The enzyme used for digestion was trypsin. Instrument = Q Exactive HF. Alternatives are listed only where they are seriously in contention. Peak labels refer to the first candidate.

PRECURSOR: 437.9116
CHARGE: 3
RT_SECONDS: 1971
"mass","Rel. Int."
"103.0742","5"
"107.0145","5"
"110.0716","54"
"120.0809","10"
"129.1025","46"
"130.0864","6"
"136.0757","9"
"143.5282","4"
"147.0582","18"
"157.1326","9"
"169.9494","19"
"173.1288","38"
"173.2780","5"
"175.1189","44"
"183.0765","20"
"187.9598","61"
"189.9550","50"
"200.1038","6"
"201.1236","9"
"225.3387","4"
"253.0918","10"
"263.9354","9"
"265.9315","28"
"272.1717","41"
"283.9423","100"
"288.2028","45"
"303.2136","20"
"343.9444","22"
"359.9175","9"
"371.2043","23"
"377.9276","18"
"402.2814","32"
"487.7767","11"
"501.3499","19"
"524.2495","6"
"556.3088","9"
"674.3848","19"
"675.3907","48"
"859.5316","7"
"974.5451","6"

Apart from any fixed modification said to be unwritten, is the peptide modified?
Yes, the peptide has propionamide on C7.

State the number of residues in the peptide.
11 residues.

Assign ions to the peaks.
110.0716 is H immonium | 173.1288 is a2 | 175.1189 is y1 | 201.1236 is b2 | 303.2136 is y2 | 371.2043 is y9 3+ | 402.2814 is y3 | 487.7767 is y8 2+ | 501.3499 is y4 | 524.2495 is b5 | 556.3088 is y9 2+ | 675.3907 is y5 | 974.5451 is y8

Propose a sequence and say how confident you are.
SLHDALC(pam)VVKR
P(correct): 90%